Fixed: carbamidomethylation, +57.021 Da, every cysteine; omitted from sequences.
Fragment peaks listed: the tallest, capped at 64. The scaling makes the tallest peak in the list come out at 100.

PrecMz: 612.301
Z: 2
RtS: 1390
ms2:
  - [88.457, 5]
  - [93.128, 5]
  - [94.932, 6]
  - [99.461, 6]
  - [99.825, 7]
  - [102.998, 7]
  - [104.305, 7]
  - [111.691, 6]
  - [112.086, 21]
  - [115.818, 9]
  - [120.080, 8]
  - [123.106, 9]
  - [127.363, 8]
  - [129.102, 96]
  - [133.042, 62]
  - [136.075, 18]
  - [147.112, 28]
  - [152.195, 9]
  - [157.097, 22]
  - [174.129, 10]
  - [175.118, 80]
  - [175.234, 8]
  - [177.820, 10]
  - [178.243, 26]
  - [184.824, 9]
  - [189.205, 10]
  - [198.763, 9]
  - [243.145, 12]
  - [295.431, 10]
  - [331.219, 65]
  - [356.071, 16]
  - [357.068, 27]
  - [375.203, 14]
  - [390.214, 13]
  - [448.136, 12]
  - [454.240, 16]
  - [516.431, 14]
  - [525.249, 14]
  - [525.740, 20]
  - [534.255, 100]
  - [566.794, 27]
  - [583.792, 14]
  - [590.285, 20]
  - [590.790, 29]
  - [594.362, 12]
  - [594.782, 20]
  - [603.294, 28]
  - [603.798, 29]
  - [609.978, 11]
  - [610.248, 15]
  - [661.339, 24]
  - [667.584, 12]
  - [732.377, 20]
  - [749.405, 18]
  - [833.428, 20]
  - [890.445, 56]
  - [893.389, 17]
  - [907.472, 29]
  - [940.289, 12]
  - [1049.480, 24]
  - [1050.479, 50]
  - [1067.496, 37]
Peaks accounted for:
y(1) +R 175.12
y(2) +R 331.22
y(6) 749.41
y(6)++ 375.20
y(8) +GT 907.47
y(8)++ 454.24
y(9) +C 1067.50
y(9)++ 534.26
y(10)++ +V 583.79
b(2) +GV 157.10
b(9) 893.39
b(10) +R 1049.48
b(10)++ 525.25
y(5)-NH3 661.34
y(6)-NH3 732.38
y(7)-NH3 833.43
y(8)-NH3 890.45
y(9)-NH3 1050.48
y(9)-NH3++ 525.74
a(2) 129.10
parent-H2O++ 603.29
immonium R-NH3 112.09
immonium F 120.08
immonium C(cam) 133.04
parent-H2O++ M+1 603.80
Call: GVCGTAFAERR
Conf.: 98%
Mods: only the fixed ones
Chemical formula: C50H82N18O16S
Calculated mass: 1222.5877 Da
Bond coverage: 6 of 10
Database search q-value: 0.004
Order not shown by the fragments: G4-T5, A6-E9

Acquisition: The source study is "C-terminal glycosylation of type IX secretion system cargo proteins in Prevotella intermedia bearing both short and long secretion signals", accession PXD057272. The sample analysed here came from Prevotella intermedia ATCC 25611 = DSM 20706. Conditions of this sample: strain: ATCC 25611; medium: brain-heart infusion and tryptic soy broth with hemin, vitamin K and cysteine; time: 24 h growth. Protease used: trypsin. Acquired on Orbitrap Fusion Lumos.